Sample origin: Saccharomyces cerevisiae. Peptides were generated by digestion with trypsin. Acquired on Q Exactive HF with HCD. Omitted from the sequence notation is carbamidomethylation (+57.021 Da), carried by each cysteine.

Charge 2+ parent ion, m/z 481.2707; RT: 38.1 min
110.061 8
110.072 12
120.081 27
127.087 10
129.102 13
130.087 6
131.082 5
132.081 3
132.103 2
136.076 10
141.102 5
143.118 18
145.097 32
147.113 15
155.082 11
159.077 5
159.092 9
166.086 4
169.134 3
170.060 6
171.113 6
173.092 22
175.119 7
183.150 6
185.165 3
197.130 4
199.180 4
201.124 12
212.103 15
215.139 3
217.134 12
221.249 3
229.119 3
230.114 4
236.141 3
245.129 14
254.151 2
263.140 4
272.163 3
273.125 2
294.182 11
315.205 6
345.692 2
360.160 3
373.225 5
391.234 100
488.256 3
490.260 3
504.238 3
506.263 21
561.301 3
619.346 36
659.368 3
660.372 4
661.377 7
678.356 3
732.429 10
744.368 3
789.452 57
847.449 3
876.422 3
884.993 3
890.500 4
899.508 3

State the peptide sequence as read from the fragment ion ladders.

With m/z 481.2707 and charge 2+, the precursor has a neutral mass of 960.527 Da.

y ions in order from the C-terminus, measured from water plus a proton (19.018):
y1 147.113: +128.095 = K
y2 294.182: +147.069 = F
y3 391.234: +97.052 = P
y4 506.263: +115.029 = D
y5 619.346: +113.083 = L/I
y6 732.429: +113.083 = L/I
y7 789.452: +57.023 = G
y8 890.500: +101.048 = T
Subtracting the last y ion from MH+: 71.03 = A

We read the b series from the N-terminus, starting from a proton (1.007):
b2 173.092: +172.085 = a gap, perhaps A + T
b3 230.114: +57.022 = G

Match: ATGIIDPFK, calculated mass 960.528 Da. Telling L from I takes more than these masses.

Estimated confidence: 0.99
Fragment annotation:
ion	m/z
y3	391.234
y7	789.452
y5	619.346
a2	145.097
Imm-F	120.081
b2	173.092
y4	506.263
int(GI-28)	143.118
b3-18	212.103
y1	147.113
int(PF)	245.129
y1-18	129.102
int(PF-28)	217.134
int(ID-28)	201.124
y2	294.182
b2-18	155.082
y6	732.429
y1-17	130.087
int(GI)	171.113
y3-18	373.225
int(TG-28)	131.082
int(TG)	159.077
y8	890.500
b3	230.114
int(ID)	229.119
int(TGI)	272.163
y4-18	488.256
int(TGI-18)	254.151